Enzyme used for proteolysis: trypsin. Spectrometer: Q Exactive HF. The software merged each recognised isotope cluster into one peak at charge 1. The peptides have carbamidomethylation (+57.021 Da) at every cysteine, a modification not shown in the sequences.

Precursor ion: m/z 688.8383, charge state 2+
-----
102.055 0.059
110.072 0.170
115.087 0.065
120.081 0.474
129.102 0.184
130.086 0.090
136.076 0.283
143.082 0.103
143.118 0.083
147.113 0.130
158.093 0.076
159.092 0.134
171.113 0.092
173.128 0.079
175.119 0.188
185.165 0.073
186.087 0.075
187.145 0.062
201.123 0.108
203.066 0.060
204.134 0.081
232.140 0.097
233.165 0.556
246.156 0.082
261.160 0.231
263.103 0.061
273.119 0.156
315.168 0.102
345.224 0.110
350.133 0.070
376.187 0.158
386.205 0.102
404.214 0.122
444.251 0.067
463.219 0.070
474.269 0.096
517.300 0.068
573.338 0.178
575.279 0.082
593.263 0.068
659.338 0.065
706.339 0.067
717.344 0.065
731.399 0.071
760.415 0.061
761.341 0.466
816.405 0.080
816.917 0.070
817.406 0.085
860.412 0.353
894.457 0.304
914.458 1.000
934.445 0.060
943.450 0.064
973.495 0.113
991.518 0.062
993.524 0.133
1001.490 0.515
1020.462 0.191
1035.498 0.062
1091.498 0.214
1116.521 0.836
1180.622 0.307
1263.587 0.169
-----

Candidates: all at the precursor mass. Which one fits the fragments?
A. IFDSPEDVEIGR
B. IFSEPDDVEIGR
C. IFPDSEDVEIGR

The answer is A, IFDSPEDVEIGR. b and y ions that find a matching peak: 13 for A, 8 for B and 9 for C.

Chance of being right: 0.99
Assignments:
175.12 y1
232.14 y2
345.22 y3
474.27 y4
573.34 y5
817.41 y7
914.46 y8
1001.49 y9
1116.52 y10
1263.59 y11
261.16 b2
376.19 b3
463.22 b4
158.09 y1-NH3
233.17 a2
143.12 IG-CO internal
171.11 IG internal
203.07 DS internal
263.10 FD internal
350.13 FDS internal
102.06 immonium E
120.08 immonium F